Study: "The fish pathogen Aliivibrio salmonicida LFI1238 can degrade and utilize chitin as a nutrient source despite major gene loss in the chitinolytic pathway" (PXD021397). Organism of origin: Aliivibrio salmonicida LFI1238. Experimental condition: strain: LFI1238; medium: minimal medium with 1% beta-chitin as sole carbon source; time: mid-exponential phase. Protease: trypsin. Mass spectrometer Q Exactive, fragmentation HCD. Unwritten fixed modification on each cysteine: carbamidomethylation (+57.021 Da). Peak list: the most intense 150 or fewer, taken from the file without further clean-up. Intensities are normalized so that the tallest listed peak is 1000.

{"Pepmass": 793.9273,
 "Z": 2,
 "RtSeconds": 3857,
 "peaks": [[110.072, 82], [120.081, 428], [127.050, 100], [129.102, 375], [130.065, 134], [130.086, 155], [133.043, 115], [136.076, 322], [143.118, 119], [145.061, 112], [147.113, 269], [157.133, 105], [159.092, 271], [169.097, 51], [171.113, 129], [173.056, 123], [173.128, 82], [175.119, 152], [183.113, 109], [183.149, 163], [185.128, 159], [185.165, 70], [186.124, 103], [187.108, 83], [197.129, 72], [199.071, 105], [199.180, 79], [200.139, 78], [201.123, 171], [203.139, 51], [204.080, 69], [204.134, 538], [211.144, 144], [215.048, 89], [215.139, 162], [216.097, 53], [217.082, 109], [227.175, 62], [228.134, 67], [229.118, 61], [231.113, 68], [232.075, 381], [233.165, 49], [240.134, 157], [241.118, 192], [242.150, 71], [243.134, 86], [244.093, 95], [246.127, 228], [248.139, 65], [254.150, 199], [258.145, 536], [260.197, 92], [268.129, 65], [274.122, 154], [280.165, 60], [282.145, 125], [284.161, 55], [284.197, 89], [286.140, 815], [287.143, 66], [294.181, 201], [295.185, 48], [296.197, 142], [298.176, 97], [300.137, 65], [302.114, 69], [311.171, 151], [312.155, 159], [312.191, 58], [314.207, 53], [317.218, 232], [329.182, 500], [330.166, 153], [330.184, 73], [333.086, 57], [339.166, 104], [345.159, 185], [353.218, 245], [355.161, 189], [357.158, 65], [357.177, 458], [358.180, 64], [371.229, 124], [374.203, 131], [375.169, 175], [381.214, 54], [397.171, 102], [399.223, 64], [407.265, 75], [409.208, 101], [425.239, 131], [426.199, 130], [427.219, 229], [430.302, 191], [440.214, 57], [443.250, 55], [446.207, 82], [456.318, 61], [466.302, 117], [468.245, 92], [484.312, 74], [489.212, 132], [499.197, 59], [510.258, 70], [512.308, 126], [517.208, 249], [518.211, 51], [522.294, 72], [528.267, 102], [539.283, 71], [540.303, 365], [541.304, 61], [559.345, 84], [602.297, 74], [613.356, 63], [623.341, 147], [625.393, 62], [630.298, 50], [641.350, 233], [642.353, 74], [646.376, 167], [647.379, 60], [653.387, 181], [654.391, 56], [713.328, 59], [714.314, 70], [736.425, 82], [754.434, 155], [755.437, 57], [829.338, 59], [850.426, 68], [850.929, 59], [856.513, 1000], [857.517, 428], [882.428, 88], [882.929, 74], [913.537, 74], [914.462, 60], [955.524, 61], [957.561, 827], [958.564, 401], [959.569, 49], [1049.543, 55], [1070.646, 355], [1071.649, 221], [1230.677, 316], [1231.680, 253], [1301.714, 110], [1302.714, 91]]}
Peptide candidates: {"N(deam)GLACITPLSELIGK": 0.98}
Chemical formula: C69H119N17O23S
Calculated mass: 1585.8385 Da
Mass error: +0.9 ppm
Share of listed intensity explained: 56%
Bonds covered: 12 of 14
Protein's organism: Aliivibrio salmonicida
Observed mass: 1585.840 Da
Stretches of unproven order: N1-G2, P8-L9
Fragment assignments:
129.102	y1-H2O
130.086	y1-NH3
133.043	imm C(cam)
145.061	a2
147.113	y1
173.056	b2
186.124	y2-H2O
187.108	y2-NH3
204.134	y2
242.150	internal-GLA
258.145	a3
268.129	b3-H2O
280.165	internal-PLS-H2O
284.197	internal-LIG
286.140	b3
287.143	b3+i
294.181	internal-ITP-H2O
295.185	internal-ITP-H2O+i
298.176	internal-PLS
312.155	internal-LSE-H2O
312.191	internal-ITP
317.218	y3
329.182	a4
330.166	internal-LSE
330.184	a4+i
339.166	b4-H2O
345.159	internal-LAC
357.158	internal-CIT-H2O
357.177	b4
358.180	b4+i
371.229	y7-H2O(2+)
375.169	internal-CIT
399.223	internal-TPLS
427.219	internal-PLSE
430.302	y4
443.250	internal-LSEL
446.207	internal-ACIT
489.212	a5
499.197	b5-H2O
517.208	b5
518.211	b5+i
540.303	internal-PLSEL
541.304	internal-PLSEL+i
559.345	y5
602.297	a6
630.298	b6
646.376	y6
647.379	y6+i
653.387	internal-PLSELI
654.391	internal-PLSELI+i
713.328	b7-H2O
714.314	b7-NH3
856.513	y8
857.517	y8+i
957.561	y9
958.564	y9+i
959.569	y9+2i
1070.646	y10
1071.649	y10+i
1230.677	y11
1231.680	y11+i
1301.714	y12
1302.714	y12+i